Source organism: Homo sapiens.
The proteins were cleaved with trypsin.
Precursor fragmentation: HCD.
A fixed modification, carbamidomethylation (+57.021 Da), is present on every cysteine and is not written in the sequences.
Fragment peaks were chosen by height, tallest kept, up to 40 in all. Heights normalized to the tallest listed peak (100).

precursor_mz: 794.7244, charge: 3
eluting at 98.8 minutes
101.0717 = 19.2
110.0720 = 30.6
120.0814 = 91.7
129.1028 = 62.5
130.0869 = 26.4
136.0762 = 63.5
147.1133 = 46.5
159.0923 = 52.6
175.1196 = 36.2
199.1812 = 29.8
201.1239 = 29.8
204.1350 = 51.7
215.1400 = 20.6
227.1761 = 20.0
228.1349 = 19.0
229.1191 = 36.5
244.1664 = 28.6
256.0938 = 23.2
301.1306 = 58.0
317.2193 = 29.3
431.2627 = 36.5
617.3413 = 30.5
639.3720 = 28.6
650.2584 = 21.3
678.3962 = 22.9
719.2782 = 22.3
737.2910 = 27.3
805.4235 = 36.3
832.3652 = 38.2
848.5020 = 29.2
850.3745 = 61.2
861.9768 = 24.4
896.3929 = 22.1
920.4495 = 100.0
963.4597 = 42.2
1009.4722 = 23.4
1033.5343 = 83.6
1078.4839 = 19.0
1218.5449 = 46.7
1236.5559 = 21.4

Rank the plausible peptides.
YHYN[Deamidated]ASLLDGTLLDSTWNLGK (confidence 0.99)

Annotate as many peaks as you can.
H immonium at 110.07 | y1-18 at 129.10 | y1-17 at 130.09 | Y immonium at 136.08 | y1 at 147.11 | W immonium at 159.09 | internal LL-28 at 199.18 | internal SL at 201.12 | y2 at 204.14 | internal TL at 215.14 | internal LL at 227.18 | internal NL at 228.13 | internal LD at 229.12 | b2 at 301.13 | y3 at 317.22 | y4 at 431.26 | y5 at 617.34 | b5 at 650.26 | b6-18 at 719.28 | b6 at 737.29 | y7 at 805.42 | b7-18 at 832.37 | b7 at 850.37 | y8 at 920.45 | b8 at 963.46 | y9 at 1033.53 | b9 at 1078.48 | b11-18 at 1218.54 | b11 at 1236.56

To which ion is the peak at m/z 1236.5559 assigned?
The peak at m/z 1236.5559 comes from b11, that is, the first 11 residues (YHYNASLLDGT), charge 1+.

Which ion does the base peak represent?
That's y8 at m/z 920.4495, in other words the last 8 residues (DSTWNLGK), charge 1+.

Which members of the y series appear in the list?
y1, y2, y3, y4, y5, y7, y8 and y9.